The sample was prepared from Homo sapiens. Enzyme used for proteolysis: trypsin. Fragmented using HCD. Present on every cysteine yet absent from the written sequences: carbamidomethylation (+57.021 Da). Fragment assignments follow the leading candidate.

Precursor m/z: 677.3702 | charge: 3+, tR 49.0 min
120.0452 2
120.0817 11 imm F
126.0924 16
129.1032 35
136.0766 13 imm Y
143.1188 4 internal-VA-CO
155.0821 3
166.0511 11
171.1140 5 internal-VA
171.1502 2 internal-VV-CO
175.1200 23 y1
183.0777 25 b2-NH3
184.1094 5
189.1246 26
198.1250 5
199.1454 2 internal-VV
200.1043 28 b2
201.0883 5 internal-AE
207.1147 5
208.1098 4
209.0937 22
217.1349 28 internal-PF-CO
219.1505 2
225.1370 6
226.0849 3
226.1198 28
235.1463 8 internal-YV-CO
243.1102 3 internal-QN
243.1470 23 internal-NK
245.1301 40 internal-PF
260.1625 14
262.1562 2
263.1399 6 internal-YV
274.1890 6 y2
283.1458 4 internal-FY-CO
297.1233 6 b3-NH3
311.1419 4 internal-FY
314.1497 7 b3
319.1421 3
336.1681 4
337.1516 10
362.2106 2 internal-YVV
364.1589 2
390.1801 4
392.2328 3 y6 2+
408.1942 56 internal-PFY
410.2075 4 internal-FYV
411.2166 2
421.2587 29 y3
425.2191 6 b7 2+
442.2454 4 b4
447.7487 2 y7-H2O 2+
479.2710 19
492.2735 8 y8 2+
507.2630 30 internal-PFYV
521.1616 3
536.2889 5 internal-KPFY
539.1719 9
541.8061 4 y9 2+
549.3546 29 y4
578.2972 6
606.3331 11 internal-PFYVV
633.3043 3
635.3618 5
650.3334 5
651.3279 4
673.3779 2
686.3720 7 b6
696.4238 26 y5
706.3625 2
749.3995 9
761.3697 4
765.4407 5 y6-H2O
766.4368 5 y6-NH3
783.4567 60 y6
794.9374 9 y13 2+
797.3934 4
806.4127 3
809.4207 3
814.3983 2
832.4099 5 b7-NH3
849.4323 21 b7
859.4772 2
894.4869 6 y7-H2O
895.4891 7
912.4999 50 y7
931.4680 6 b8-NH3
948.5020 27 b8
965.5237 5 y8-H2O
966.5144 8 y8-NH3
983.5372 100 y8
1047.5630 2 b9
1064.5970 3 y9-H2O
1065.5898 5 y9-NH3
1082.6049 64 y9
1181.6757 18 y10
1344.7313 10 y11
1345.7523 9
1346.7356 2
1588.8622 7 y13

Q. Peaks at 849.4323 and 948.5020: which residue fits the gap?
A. The spacing of 99.0697 matches valine (V), whose residue mass is 99.0684.

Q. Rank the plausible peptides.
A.
1) AQNKPFYVVAESFKFVR: 0.99

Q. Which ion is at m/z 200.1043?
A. The signal at m/z 200.1043 is annotated b2: the first 2 residues (AQ), charge 1+.

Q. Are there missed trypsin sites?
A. It contains 1, located after K14.

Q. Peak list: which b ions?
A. b2, b3, b4, b6, b7, b8 and b9.